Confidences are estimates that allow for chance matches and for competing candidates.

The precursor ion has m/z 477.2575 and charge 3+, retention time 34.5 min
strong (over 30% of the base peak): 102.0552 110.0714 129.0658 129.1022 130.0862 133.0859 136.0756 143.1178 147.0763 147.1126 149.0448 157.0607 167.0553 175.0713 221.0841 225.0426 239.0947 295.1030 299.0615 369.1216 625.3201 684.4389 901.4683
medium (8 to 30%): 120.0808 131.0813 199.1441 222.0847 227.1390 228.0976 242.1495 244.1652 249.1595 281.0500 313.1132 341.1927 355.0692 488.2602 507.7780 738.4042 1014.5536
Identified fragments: [(147.11, "y1 +K"), (341.19, "y3 +GH"), (488.26, "y4 +F"), (625.32, "y5 +H"), (738.40, "y6 +L"), (901.47, "y7 +Y"), (1014.55, "y8 +I"), (507.78, "y8^2"), (175.07, "b2 +SS"), (129.10, "y1-H2O"), (130.09, "y1-NH3"), (157.06, "b2-H2O"), (228.10, "b3-H2O"), (147.08, "a2"), (242.15, "internal AGL"), (110.07, "immonium H"), (120.08, "immonium F"), (136.08, "immonium Y")]
Sequence: SSAGLIYLHFGHK (0.99)
Matched intensity: 41%
Protein match: MYG1 exonuclease (MYG1, Q9HB07)
Position in protein: 130-142

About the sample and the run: The biological source of the sample is Homo sapiens. Sample details: run type: fraction series; strain: MHCC97H; material: cells; health: hepatocellular carcinoma; method: Q Exactive, data-dependent LC-MS/MS. Ion dissociation was performed by HCD.